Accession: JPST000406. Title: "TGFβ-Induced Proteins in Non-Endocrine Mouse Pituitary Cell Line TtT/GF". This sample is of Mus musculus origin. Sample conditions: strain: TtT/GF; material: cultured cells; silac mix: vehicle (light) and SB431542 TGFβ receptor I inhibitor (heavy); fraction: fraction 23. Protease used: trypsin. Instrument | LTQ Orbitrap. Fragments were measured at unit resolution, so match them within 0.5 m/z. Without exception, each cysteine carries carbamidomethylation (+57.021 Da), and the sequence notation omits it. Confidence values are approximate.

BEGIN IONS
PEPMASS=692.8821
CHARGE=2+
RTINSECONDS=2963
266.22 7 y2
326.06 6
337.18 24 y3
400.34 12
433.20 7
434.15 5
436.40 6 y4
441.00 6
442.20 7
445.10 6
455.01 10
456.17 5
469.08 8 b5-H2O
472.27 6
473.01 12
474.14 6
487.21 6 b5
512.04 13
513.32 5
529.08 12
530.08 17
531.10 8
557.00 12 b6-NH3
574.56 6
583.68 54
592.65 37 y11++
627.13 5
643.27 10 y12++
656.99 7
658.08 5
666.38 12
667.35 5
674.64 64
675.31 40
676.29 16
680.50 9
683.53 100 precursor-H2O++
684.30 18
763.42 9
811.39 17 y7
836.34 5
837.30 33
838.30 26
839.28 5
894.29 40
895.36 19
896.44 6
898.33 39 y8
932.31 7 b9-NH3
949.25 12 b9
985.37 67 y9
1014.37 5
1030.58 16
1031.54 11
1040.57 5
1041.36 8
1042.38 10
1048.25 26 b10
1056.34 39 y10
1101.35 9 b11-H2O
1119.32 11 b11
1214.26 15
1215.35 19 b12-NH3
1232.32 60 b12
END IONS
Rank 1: VTQASSNNFVAIK[Label:13C(6)] (secure, 99%)
Modifications: a heavy SILAC label on K13; Elemental formula: C54[13C]6H99N17O20; Monoisotopic mass: 1383.7454 Da; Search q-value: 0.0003; Protein: UBX domain-containing protein 4 (Ubxn4, Q8VCH8); Protein's organism: Mus musculus